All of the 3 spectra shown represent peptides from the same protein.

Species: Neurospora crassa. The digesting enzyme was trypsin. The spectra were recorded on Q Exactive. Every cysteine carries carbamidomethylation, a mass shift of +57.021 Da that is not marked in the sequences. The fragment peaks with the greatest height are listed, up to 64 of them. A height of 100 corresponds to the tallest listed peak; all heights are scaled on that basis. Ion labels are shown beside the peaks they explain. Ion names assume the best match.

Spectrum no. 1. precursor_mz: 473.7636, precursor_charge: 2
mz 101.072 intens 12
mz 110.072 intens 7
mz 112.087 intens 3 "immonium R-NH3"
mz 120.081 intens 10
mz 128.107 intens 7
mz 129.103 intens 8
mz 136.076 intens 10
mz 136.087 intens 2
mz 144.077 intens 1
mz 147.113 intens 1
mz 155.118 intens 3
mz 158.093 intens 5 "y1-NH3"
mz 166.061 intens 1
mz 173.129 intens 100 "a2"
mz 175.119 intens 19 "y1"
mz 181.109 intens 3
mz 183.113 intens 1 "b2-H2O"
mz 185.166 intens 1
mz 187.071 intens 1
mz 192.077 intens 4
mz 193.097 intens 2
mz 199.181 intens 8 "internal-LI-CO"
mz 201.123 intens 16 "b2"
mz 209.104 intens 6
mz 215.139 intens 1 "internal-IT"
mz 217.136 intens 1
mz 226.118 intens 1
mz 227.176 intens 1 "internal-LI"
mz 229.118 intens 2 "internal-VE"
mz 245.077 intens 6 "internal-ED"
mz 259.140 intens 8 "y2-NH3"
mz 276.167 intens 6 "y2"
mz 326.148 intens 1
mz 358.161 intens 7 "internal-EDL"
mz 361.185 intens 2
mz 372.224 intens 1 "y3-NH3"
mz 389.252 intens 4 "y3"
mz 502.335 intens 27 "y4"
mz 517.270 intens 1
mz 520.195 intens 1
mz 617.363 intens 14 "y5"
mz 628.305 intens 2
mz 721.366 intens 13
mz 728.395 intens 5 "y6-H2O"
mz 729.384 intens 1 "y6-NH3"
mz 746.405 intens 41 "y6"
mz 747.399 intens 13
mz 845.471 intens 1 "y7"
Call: TVEDLITR
Certainty: very high

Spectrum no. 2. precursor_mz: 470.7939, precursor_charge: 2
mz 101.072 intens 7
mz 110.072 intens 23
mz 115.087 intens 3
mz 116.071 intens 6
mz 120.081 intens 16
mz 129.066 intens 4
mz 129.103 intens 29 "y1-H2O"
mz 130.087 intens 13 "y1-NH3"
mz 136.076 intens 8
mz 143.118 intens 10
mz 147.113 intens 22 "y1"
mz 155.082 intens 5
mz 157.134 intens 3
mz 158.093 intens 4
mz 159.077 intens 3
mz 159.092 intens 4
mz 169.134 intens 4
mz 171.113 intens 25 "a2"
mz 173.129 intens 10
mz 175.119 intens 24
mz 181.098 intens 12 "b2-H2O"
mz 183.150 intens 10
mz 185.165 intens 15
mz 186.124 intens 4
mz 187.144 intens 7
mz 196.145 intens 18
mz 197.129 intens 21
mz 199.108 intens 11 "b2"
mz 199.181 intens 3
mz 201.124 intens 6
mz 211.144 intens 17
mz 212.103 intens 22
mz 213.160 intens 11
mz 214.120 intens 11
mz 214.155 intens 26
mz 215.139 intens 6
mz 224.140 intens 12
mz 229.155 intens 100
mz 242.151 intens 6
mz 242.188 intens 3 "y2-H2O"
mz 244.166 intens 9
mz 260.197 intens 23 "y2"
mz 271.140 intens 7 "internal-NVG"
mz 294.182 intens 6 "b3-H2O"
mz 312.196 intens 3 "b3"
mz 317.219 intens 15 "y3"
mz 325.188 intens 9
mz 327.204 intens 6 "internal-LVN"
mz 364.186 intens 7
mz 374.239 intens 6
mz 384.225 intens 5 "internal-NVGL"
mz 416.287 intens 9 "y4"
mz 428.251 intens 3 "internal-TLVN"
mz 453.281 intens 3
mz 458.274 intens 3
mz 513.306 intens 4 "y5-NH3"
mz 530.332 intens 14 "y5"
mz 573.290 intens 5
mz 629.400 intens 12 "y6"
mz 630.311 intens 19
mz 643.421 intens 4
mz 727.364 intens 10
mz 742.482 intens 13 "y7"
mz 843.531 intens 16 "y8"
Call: PTLVNVGLK
Certainty: very high

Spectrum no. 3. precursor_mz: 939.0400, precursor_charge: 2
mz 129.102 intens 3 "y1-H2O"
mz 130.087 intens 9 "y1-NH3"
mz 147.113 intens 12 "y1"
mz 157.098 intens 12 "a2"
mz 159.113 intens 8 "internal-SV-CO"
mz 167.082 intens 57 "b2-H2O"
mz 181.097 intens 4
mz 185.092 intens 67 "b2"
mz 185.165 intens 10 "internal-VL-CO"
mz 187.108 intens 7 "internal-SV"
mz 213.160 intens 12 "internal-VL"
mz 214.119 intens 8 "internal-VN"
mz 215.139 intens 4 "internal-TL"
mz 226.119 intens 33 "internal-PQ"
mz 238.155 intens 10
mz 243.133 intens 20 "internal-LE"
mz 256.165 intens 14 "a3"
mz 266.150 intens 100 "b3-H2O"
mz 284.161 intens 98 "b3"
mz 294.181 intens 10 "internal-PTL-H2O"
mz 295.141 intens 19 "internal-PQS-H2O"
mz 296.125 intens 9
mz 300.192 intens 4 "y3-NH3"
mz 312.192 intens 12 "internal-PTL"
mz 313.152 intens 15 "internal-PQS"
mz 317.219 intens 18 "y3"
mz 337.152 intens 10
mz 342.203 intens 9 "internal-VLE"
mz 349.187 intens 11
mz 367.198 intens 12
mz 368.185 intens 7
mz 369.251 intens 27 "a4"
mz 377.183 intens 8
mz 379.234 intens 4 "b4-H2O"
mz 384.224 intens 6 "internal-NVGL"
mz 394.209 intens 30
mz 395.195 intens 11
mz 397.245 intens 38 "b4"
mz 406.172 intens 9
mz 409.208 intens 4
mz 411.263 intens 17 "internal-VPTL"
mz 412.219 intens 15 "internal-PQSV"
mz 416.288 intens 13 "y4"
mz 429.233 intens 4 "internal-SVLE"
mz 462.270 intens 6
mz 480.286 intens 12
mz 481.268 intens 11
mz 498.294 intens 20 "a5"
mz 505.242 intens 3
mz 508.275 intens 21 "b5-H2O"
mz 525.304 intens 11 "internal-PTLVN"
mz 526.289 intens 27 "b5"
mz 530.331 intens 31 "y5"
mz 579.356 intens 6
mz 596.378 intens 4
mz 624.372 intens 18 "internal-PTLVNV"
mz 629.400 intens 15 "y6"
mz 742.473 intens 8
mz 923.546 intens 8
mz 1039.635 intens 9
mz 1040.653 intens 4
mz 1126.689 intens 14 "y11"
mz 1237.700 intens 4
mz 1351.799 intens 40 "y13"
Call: PSVLEPQSVPTLVNVGLK
Certainty: very high

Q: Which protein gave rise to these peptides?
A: Thiamine thiazole synthase (NCU06110, Q1K6I4).

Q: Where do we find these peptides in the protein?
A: PSVLEPQSVPTLVNVGLK (3-20), PTLVNVGLK (12-20), TVEDLITR (183-190).

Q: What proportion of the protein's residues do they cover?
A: 26 of 344 residues (8%).